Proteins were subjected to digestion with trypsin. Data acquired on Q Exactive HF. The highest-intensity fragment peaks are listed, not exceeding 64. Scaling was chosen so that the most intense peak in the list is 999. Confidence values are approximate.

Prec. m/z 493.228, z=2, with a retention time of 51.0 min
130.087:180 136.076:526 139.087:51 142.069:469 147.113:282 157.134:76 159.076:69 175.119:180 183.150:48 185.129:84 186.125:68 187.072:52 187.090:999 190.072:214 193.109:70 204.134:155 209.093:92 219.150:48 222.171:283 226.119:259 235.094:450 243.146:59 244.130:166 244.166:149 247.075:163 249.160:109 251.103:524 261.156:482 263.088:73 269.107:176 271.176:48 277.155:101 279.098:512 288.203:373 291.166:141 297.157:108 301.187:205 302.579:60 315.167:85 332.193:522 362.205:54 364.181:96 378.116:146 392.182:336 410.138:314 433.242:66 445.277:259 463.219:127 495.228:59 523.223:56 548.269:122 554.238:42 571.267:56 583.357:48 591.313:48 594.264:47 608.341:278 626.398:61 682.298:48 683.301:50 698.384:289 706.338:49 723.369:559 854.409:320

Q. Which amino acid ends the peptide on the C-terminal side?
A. Lysine, i.e. K.

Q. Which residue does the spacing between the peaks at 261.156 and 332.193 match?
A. The observed gap, 71.037, agrees with the residue mass of alanine (A), 71.037.

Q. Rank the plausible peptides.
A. MMDYLANK
Estimated probability: 99%

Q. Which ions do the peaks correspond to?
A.
147.113 y1
261.156 y2
332.193 y3
445.277 y4
608.341 y5
723.369 y6
854.409 y7
263.088 b2
378.116 b3
130.087 y1-NH3
243.146 y2-H2O
244.130 y2-NH3
315.167 y3-NH3
591.313 y5-NH3
706.338 y6-NH3
235.094 a2
392.182 internal DYL
410.138 internal MDY
463.219 internal DYLA
523.223 internal MDYL
136.076 imm(Y)

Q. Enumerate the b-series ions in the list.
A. b2 and b3.